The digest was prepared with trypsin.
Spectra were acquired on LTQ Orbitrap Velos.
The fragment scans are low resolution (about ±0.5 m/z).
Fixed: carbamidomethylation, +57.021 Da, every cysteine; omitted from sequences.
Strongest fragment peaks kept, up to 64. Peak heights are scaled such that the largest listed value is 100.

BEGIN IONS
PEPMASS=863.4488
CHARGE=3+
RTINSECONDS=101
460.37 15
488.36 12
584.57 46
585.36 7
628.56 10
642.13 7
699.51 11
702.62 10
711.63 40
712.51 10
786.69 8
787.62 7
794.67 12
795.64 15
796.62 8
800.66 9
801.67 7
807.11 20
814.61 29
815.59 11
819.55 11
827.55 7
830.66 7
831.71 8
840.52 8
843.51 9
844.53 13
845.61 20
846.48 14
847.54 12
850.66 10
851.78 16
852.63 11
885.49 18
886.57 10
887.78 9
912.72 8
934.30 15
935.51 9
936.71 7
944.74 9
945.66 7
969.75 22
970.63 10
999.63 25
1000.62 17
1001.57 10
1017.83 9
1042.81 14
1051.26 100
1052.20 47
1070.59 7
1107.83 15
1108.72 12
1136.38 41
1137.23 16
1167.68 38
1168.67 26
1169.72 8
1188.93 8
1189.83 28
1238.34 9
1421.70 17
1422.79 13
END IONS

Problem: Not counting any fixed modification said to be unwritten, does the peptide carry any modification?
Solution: No, nothing to report.

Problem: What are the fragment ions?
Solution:
  1051.26 y(20)^2
  584.57 y(12)^2
  1136.38 y(22)^2
  711.63 b(13)^2
  1167.68 y(12)
  814.61 y(8)
  1168.67 y(12) M+1
  999.63 y(10)
  969.75 y(19)^2
  807.11 y(23)^3
  885.49 y(9)
  1421.70 b(13)
  1000.62 y(10) M+1
  1107.83 y(21)^2
  795.64 b(15)^2
  1422.79 b(13) M+1
  794.67 y(16)^2
  488.36 b(5)
  815.59 y(8) M+1
  699.51 y(7)
  628.56 y(6)
  886.57 y(9) M+1
  843.51 b(16)-H2O^2
  1238.34 y(24)^2
  912.72 y(18)^2
  642.13 y(13)^2
  1070.59 y(11)

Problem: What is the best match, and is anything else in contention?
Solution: LGFGIYNVHTGFDPANADALAALLK
ID confidence: 0.99

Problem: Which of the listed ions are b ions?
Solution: b5, b13 and b15.

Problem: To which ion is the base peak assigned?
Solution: The ion at m/z 1051.26 is y(20)^2, corresponding to the last 20 residues (YNVHTGFDPANADALAALLK), charge 2+.

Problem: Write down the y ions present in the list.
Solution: y6, y7, y8, y9, y10, y11, y12, y13, y16, y18, y19, y20, y21, y22, y23 and y24.